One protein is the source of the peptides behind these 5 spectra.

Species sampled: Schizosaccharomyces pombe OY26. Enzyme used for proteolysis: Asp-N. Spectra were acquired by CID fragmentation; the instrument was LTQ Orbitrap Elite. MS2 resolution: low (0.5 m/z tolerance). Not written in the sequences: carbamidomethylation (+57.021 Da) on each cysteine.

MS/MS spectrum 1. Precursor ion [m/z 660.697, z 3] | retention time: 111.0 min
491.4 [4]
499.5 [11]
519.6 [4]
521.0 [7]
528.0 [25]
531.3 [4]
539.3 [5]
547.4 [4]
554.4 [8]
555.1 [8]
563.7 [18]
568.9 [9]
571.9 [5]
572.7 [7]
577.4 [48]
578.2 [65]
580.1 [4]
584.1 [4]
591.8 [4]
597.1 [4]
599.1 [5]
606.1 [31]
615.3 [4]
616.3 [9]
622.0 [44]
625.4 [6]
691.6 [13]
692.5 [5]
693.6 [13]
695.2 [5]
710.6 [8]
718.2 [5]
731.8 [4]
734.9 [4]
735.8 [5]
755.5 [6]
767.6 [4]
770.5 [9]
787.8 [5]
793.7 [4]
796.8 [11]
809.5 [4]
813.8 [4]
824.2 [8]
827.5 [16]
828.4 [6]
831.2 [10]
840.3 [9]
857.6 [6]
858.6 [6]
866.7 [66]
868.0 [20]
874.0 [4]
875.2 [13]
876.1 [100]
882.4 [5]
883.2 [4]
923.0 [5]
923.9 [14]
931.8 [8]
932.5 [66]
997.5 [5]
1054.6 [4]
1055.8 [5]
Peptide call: DTPSRVVIEGVGNGPLSALV
Conf.: 99%
Labelled peaks: y8 at 770.5, y9 at 827.5, b7 at 755.5, b9 at 997.5, b9^2 at 499.5, b10 at 1054.6, b10^2 at 528.0, b11^2 at 577.4, b12^2 at 606.1, b14^2 at 691.6, b16^2 at 796.8, b17^2 at 840.3, b17-18^2 at 831.2, b18-18^2 at 866.7, y9 isotope at 828.4

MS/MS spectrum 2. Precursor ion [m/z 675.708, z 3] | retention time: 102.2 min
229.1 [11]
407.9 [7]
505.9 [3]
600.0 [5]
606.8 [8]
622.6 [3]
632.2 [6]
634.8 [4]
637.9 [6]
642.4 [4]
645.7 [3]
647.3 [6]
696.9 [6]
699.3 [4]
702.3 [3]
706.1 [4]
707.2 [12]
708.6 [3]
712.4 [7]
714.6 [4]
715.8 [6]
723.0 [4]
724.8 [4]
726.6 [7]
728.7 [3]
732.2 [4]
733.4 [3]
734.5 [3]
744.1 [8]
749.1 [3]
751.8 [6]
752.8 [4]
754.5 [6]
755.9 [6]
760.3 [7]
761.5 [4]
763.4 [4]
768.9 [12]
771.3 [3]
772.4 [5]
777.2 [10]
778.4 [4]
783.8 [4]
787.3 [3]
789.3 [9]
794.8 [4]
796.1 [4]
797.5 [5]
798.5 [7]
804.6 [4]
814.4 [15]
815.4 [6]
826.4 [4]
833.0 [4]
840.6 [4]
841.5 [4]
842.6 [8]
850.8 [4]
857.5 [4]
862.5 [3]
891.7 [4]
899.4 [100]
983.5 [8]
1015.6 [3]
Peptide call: DERKAVDPVWKVPYLPL
Conf.: 99%
Labelled peaks: y2 at 229.1, y8 at 1015.6, y10^2 at 606.8, y13^2 at 749.1, b6 at 699.3, b7 at 814.4, b14^2 at 842.6, b15^2 at 899.4, b7 isotope at 815.4

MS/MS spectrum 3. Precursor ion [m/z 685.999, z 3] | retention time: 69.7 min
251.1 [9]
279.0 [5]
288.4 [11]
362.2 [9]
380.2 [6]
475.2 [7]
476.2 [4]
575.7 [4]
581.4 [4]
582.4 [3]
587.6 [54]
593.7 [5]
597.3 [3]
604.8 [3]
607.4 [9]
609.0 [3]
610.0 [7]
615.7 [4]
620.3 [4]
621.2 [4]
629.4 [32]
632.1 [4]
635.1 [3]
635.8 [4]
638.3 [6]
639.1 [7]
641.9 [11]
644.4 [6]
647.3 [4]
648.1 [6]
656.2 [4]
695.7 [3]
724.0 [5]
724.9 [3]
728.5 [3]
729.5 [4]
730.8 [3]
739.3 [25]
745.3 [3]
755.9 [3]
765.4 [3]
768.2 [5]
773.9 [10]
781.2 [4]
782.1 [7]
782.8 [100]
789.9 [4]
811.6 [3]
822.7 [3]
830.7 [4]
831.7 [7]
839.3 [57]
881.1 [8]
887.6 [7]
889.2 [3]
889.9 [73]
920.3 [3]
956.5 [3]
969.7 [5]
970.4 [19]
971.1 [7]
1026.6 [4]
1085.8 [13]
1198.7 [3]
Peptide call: DYTLSSNGPQSKCIKCVV
Conf.: 99%
Labelled peaks: y10^2 at 610.0, y11^2 at 638.3, y13^2 at 739.3, y14^2 at 782.8, y15^2 at 839.3, y16^2 at 889.9, y17^2 at 971.1, b2 at 279.0, b3 at 380.2, b17^2 at 970.4, y11-18^2 at 629.4, y17-18^3 at 641.9, b3-18 at 362.2, b4-18 at 475.2, a2 at 251.1

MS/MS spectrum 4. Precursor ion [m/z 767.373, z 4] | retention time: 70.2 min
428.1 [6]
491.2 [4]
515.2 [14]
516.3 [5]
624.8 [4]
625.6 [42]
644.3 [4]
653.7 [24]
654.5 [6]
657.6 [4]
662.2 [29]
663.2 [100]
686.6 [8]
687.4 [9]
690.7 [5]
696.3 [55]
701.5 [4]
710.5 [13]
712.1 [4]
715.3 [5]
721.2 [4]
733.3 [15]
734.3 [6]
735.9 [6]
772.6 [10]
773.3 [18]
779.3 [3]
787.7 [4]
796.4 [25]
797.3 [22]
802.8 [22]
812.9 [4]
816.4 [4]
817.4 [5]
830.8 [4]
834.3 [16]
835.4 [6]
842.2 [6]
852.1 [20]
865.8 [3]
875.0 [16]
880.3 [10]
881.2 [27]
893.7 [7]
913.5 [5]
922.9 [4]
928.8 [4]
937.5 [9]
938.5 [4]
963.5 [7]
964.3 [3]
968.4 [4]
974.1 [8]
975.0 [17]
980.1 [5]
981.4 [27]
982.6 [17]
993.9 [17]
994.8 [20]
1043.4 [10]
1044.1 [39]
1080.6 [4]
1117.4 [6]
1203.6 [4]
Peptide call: DCNKINVHPRHPYAGNLVFTAFSGSHQ
Conf.: 99%
Labelled peaks: y4 at 428.1, y5 at 515.2, y6 at 662.2, y7 at 733.3, y8 at 834.3, y18^2 at 994.8, b14^2 at 852.1, b16^2 at 937.5, b16^3 at 625.6, b17^2 at 993.9, b17^3 at 663.2, y6-18 at 644.3, y7-18 at 715.3, y19^3 or b18^3 at 696.3, y9 or b8 at 981.4, y19^2 or b18^2 at 1043.4, y5 isotope at 516.3, y7 isotope at 734.3, y8 isotope at 835.4

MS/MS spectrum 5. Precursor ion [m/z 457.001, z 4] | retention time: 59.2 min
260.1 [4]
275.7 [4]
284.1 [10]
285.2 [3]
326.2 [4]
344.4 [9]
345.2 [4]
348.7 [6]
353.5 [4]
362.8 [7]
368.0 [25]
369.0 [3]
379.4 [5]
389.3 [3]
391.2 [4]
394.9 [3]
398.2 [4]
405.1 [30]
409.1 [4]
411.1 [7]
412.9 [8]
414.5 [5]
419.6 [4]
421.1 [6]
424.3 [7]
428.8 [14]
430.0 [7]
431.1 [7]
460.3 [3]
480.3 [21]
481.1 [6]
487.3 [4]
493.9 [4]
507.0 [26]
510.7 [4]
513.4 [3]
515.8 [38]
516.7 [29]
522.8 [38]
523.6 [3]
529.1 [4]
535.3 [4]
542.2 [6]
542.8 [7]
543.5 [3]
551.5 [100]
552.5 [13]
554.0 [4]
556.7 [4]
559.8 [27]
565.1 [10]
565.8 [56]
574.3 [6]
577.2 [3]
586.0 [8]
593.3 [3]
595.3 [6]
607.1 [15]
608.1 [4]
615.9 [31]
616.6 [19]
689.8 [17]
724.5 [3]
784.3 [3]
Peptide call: MKSTFEAAGRVAKGMLK
Conf.: 99%
Labelled peaks: y3 at 391.2, y9^2 at 480.3, y10^2 at 515.8, y10^3 at 344.4, y11^2 at 551.5, y11^3 at 368.0, y12^2 at 615.9, y16^3 at 565.8, b5 at 595.3, y12-18^2 at 607.1, y15^3 or b15^3 at 522.8, y13^2 or b13^2 at 689.8

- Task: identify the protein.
  2-isopropylmalate synthase (leu3, O59736).

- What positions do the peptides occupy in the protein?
  MKSTFEAAGRVAKGMLK (1-17), DCNKINVHPRHPYAGNLVFTAFSGSHQ (331-357), DERKAVDPVWKVPYLPL (368-384), DYTLSSNGPQSKCIKCVV (468-485), DTPSRVVIEGVGNGPLSALV (493-512).

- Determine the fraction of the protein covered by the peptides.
  17%, that is 99 of 584 residues.